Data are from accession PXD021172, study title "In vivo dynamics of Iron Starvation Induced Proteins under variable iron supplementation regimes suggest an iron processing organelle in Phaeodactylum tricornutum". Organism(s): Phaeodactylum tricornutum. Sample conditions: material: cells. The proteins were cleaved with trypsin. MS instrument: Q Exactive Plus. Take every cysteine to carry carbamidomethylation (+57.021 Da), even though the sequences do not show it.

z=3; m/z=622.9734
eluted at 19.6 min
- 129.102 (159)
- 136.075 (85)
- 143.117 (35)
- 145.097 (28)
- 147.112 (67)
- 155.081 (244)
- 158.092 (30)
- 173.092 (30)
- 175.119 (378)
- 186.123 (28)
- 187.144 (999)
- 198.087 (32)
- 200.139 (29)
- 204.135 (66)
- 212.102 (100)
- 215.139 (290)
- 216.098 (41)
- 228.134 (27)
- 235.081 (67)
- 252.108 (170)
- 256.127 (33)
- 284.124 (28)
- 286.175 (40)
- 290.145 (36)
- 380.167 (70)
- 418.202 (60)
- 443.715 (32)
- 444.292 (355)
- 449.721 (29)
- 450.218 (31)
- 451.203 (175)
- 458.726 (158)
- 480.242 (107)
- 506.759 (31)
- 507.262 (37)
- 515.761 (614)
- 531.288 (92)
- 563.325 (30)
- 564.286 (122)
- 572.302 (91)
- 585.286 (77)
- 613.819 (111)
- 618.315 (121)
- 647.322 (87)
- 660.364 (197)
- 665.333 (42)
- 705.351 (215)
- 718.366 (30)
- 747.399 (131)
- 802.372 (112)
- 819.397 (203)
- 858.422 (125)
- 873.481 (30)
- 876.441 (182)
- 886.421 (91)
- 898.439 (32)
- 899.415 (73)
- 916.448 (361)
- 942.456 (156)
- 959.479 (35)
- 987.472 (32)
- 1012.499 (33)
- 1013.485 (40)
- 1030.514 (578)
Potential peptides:
1. NHQALTATNPNSSLQDR | 0.99
Calculated mass: 1865.8980 Da
Precursor error: +0.2 ppm
Share of listed intensity explained: 70%
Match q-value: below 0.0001
From protein: Uncharacterized protein (PTTT1_LOCUS45520, A0A8J9TWK2)
Taxon: Phaeodactylum tricornutum
Neutral mass: 1865.898 Da
Order not fixed by the main ion series: N1-H2, A7-N9
Matched peaks:
- 129.102 (159) none
- 136.075 (85) none
- 143.117 (35) none
- 145.097 (28) internal-TA-CO
- 147.112 (67) none
- 155.081 (244) internal-TA-H2O
- 158.092 (30) y1-NH3
- 173.092 (30) internal-TA
- 175.119 (378) y1
- 186.123 (28) none
- 187.144 (999) internal-LT-CO
- 198.087 (32) internal-TN-H2O
- 200.139 (29) none
- 204.135 (66) none
- 212.102 (100) internal-NP
- 215.139 (290) internal-LT
- 216.098 (41) internal-TN
- 228.134 (27) none
- 235.081 (67) b2-NH3
- 252.108 (170) b2
- 256.127 (33) none
- 284.124 (28) none
- 286.175 (40) internal-ALT
- 290.145 (36) y2
- 380.167 (70) b3
- 418.202 (60) y3
- 443.715 (32) none
- 444.292 (355) none
- 449.721 (29) y8-H2O++
- 450.218 (31) y8-NH3++
- 451.203 (175) b4
- 458.726 (158) y8++
- 480.242 (107) none
- 506.759 (31) none
- 507.262 (37) none
- 515.761 (614) b10-H2O++
- 531.288 (92) y4
- 563.325 (30) none
- 564.286 (122) b5
- 572.302 (91) none
- 585.286 (77) none
- 613.819 (111) none
- 618.315 (121) y5
- 647.322 (87) b6-H2O
- 660.364 (197) none
- 665.333 (42) b6
- 705.351 (215) y6
- 718.366 (30) b7-H2O
- 747.399 (131) none
- 802.372 (112) y7-NH3
- 819.397 (203) y7
- 858.422 (125) none
- 873.481 (30) none
- 876.441 (182) none
- 886.421 (91) none
- 898.439 (32) y8-H2O
- 899.415 (73) y8-NH3
- 916.448 (361) y8
- 942.456 (156) none
- 959.479 (35) none
- 987.472 (32) none
- 1012.499 (33) none
- 1013.485 (40) none
- 1030.514 (578) b10-H2O